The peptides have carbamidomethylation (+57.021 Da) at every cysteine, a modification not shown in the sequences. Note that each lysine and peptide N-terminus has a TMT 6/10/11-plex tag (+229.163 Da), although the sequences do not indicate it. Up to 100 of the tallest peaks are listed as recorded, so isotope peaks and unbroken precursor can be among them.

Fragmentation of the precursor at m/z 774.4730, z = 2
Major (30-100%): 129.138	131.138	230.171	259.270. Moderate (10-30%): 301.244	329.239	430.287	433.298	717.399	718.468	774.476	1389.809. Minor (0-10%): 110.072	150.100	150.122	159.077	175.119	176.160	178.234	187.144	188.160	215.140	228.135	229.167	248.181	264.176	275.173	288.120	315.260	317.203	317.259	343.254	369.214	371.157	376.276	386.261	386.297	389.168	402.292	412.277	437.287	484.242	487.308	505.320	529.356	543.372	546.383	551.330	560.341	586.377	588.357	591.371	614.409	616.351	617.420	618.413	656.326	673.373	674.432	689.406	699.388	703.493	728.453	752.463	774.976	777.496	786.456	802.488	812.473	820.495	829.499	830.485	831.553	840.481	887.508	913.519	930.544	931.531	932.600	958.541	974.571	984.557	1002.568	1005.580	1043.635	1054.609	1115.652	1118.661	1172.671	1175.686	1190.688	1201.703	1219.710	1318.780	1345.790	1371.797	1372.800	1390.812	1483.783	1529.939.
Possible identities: {"VTGETITAIGK": "firm"}
Formula: C63[13C]8H124N14[15N]2O21; Matched intensity: 63%; Source protein: Dihydroorotase (pyrC, P25995); Position in protein: 24-34; Protein's organism: Bacillus subtilis; Observed mass: 1546.931 Da
Peak annotations:
mz,ion
129.138,tag reporter
131.138,tag reporter
159.077,int. TG
187.144,int. TI-CO
215.140,int. TI
230.171,intact tag
288.120,int. TGE
301.244,a_1
329.239,b_1
376.276,y_1
389.168,int. TGET
402.292,a_2
412.277,b_2-H2O
430.287,b_2
433.298,y_2
487.308,b_3
529.356,y_3-NH3
546.383,y_3
588.357,a_4
616.351,b_4
617.420,y_4
689.406,a_5
699.388,b_5-H2O
717.399,b_5
718.468,y_5
774.476,p++
774.976,p++ 13C
802.488,a_6
812.473,b_6-H2O
830.485,b_6
831.553,y_6
913.519,b_7-H2O
931.531,b_7
932.600,y_7
974.571,a_8
984.557,b_8-H2O
1002.568,b_8
1043.635,y_8-H2O
1115.652,b_9
1118.661,y_9
1172.671,b_10
1201.703,y_10-H2O
1219.710,y_10

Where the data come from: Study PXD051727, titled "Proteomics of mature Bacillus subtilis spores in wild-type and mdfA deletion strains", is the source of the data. The specimen is from Bacillus subtilis PY79. Sample details: strain: PY79; material: mature spores; extract: high pH reversed-phase peptide fraction; fraction: 5. Protein cleavage by trypsin. Measured on Orbitrap Fusion.